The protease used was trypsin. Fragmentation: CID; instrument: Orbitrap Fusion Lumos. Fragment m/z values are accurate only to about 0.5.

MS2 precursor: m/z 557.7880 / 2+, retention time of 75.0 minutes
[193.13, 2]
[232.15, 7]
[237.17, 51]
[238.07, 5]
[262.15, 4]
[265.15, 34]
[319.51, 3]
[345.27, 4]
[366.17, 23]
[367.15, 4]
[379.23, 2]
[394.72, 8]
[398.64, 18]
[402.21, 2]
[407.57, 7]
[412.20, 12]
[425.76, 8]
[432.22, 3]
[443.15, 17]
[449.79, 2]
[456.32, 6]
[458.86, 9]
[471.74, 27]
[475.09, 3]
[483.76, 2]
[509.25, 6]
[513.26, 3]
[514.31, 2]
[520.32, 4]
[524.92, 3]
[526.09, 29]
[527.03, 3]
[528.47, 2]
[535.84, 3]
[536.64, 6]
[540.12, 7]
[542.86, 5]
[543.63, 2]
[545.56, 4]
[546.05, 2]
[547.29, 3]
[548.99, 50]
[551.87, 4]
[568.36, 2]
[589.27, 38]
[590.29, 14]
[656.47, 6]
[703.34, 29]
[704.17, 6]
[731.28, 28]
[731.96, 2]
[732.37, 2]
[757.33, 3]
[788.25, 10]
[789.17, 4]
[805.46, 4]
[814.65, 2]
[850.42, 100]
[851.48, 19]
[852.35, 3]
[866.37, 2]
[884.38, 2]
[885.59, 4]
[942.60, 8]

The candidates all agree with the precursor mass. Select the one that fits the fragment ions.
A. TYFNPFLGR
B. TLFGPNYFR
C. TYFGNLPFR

Option A. A count of matched b and y ions gives 9 for A, 0 for B and 5 for C.

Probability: 98%
Marked peaks: 232.15 y2, 345.27 y3, 589.27 y5, 703.34 y6, 850.42 y7, 425.76 y7++, 265.15 b2, 412.20 b3, 526.09 b4, 509.25 b4-NH3, 866.37 b7-NH3, 237.17 a2, 548.99 precursor-H2O++, 527.03 b4 isotope, 590.29 y5 isotope, 704.17 y6 isotope, 851.48 y7 isotope